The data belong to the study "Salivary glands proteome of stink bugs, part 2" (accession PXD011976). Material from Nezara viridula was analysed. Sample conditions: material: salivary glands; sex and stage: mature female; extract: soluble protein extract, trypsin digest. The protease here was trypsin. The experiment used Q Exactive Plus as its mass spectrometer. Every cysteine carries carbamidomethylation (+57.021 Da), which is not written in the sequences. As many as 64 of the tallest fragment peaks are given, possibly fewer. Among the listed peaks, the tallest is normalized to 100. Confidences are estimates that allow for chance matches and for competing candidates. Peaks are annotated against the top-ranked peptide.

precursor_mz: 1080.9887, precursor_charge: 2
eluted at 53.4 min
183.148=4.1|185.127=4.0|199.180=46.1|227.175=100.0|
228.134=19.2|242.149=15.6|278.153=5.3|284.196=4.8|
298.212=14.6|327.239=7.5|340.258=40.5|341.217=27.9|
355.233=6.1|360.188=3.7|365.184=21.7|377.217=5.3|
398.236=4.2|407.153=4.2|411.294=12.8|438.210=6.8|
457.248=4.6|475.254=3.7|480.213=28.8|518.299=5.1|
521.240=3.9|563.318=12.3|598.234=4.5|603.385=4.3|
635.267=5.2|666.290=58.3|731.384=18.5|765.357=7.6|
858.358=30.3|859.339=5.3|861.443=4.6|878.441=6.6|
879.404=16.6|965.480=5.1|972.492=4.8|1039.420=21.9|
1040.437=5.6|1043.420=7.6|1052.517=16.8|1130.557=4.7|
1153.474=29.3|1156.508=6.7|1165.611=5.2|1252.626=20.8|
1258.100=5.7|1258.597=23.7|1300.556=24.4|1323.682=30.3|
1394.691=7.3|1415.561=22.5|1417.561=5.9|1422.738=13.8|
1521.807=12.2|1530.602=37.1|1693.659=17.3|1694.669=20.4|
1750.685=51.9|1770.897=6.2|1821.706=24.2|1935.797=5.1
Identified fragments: {"y2": 278.15, "y3": 365.18, "y4": 480.21, "y5": 666.29, "y6": 765.36, "y7": 879.40, "y8": 1039.42, "y9": 1153.47, "y10": 1300.56, "y11": 1415.56, "y12": 1530.60, "y13": 1693.66, "y14": 1750.69, "y15": 1821.71, "b2": 227.18, "b3": 340.26, "b4": 411.29, "b8": 861.44, "a2": 199.18, "int LA": 185.13, "int LAG": 242.15, "int LLA": 298.21, "int LLAG": 355.23, "int AGYD": 407.15, "y13 isotope": 1694.67}
Peptide: LLLAGYDDFNCNVWDSMK
Certainty: very strong, 99%
Competing matches: nothing close
Modified residues: only the fixed ones | Calculated mass: 2159.9656 Da | Bonds covered: 15 of 17 | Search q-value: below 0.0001 | Organism: Nezara viridula | Measured neutral mass: 2159.963 Da